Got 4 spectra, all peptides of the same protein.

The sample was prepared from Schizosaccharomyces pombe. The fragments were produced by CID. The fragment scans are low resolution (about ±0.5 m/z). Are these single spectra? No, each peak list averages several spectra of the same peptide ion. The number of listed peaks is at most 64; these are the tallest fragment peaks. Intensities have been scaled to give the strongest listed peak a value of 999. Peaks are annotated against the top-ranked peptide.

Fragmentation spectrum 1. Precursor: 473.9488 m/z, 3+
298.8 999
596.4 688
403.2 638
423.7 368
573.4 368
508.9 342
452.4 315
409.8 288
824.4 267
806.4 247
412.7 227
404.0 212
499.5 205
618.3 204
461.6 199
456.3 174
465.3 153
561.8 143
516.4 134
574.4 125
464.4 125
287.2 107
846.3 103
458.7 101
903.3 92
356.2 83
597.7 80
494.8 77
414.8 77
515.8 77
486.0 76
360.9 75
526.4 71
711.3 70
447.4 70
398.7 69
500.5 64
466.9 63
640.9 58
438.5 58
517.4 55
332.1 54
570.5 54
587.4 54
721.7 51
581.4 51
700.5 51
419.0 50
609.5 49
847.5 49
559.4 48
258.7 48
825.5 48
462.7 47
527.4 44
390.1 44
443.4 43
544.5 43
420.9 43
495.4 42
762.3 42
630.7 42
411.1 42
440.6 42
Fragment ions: y5 = 596.4; y7 = 806.4; y8 2+ = 447.4; y10 2+ = 526.4; y11 2+ = 561.8; y12 2+ = 618.3; b8 = 711.3; b8 2+ = 356.2; b9 = 824.4; b9 2+ = 412.7; b10 2+ = 461.6; b7-H2O 2+ or y5 2+ = 298.8; b10-H2O 2+ or b5-H2O = 452.4; b9 13C = 825.5
Match: ALIATGSPLPPLNR (99%)

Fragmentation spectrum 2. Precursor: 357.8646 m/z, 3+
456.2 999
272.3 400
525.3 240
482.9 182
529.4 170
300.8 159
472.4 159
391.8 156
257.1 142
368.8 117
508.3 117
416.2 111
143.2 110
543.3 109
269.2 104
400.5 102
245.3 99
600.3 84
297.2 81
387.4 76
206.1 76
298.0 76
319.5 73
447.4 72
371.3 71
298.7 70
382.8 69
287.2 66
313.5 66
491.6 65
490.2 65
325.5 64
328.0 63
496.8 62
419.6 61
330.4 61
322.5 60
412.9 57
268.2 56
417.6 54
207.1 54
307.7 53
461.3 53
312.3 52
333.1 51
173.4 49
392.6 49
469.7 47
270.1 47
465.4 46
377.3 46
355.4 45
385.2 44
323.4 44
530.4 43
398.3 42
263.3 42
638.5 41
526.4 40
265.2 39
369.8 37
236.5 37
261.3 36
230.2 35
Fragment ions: y3 = 371.3; y4 = 472.4; y5 = 543.3; b2 = 143.2; b3 = 230.2; b5 = 416.2; b6 = 529.4; b7 = 600.3; b7 2+ = 300.8; y9-H2O 2+ = 456.2; b9-H2O 2+ = 391.8; y2 or y5 2+ = 272.3; b6 13C = 530.4
Match: AASDALATVPR (99%)

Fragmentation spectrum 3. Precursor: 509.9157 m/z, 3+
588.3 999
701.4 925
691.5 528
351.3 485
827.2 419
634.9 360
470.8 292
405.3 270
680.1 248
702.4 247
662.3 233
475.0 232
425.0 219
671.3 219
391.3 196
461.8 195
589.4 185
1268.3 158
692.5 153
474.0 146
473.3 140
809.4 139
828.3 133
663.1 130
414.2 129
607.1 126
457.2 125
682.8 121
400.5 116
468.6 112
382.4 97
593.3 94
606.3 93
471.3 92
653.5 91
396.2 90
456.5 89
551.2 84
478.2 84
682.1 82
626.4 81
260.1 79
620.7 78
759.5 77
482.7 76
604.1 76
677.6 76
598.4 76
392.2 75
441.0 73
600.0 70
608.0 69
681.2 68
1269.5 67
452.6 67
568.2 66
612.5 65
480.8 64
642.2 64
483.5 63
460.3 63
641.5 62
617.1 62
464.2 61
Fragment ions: y2 = 260.1; y4 = 473.3; y5 = 588.3; y6 = 701.4; y6 2+ = 351.3; y7 2+ = 425.0; y8 2+ = 468.6; y10 2+ = 607.1; y11 2+ = 671.3; b4 = 478.2; b5 = 593.3; b6 = 680.1; b7 = 827.2; b7 2+ = 414.2; b8 2+ = 470.8; b11 = 1268.3; b11 2+ = 634.9; b12 2+ = 691.5; y10-H2O 2+ = 598.4; b7-H2O 2+ = 405.3; b8-H2O 2+ = 461.8; y11-H2O 2+ or b6-H2O = 662.3; y5 13C = 589.4; b6 13C = 681.2; y6 13C = 702.4; b7 13C = 828.3; b11 13C = 1269.5
Match: GEQYDSFLDNVIK (99%)

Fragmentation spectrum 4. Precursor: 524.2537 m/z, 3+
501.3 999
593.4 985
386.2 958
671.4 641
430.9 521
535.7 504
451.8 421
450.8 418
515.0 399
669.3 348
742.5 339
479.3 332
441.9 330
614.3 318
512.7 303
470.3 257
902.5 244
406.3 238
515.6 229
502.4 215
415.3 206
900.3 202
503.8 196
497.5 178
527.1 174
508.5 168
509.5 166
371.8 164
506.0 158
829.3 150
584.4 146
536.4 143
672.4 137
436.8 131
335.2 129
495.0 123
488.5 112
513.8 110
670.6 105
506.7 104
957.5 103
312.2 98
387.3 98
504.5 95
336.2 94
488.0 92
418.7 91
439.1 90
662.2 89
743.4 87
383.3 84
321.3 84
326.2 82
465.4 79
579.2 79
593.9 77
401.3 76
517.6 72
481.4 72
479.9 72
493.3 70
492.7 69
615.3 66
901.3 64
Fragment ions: y3 = 386.2; y4 = 501.3; y5 = 614.3; y6 = 671.4; y7 = 742.5; y7 2+ = 371.8; y8 = 902.5; y8 2+ = 451.8; y9 2+ = 508.5; b6 = 669.3; b6 2+ = 335.2; b7 = 829.3; b7 2+ = 415.3; b8 2+ = 450.8; b9 = 957.5; b9 2+ = 479.3; b10 2+ = 535.7; b11 2+ = 593.4; b7-H2O 2+ = 406.3; b8-H2O 2+ = 441.9; b9-H2O 2+ = 470.3; b11-H2O 2+ = 584.4; y3 13C = 387.3; y4 13C = 502.4; y5 13C = 615.3; y6 13C = 672.4; y7 13C = 743.4
Match: GHLM[Oxidation]TLC[Carbamidomethyl]AGLDPNR (99%)

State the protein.
NAD-dependent malic enzyme (mae2, P40375).

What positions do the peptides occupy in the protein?
GHLMTLCAGLDPNR (178-191), GEQYDSFLDNVIK (222-234), ALIATGSPLPPLNR (439-452), AASDALATVPR (490-500).

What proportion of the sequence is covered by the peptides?
52 out of 565 residues (9%).